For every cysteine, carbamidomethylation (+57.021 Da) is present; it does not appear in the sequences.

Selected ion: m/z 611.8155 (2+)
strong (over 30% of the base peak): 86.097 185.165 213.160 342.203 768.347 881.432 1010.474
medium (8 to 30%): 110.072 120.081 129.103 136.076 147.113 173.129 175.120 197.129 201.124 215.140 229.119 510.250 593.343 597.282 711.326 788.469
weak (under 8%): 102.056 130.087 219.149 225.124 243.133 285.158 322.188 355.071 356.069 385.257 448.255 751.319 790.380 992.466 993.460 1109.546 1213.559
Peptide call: LVEIGNSGMFR
Estimated confidence: 0.99
PTMs: none; Molecular formula: C53H87N15O16S; Theoretical neutral mass: 1221.6176 Da; Share of listed intensity explained: 82%; Protein: Phenylalanine--tRNA ligase alpha subunit (SMACR_09396, A0A8S8ZH54); Protein positions: 449-459; Observed mass: 1221.616 Da; Order not shown by the fragments: G8-M9
Ion assignments: a2 (185.165) | y7 (768.347) | y9 (1010.474) | immonium L/I (86.097) | b2 (213.160) | y8 (881.432) | b3 (342.203) | y1 (175.120) | int. EI-CO (215.140) | immonium F (120.081) | y5 (597.282) | y6 (711.326) | y4 (510.250) | int. VE (229.119) | int. VE-CO (201.124) | y7-NH3 (751.319) | immonium E (102.056) | y2 (322.188) | y9-H2O (992.466) | int. IGN (285.158) | int. EI (243.133) | int. EI-H2O (225.124) | y10 (1109.546)

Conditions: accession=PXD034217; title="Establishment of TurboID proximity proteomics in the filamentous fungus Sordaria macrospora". Biological source: Sordaria macrospora. The sample: material: mycelium; medium: Sordaria Westergaard's medium with 50 nM biotin and 40 mg/L arginine; time: 4 days growth; treatment: biotin boost 10 µM, 30 min; extract: biotin affinity purification (Strep-Tactin). Protease for the digest: trypsin. MS instrument: Q Exactive HF. Where isotope peaks gave a fragment's charge, it was converted to its singly charged m/z.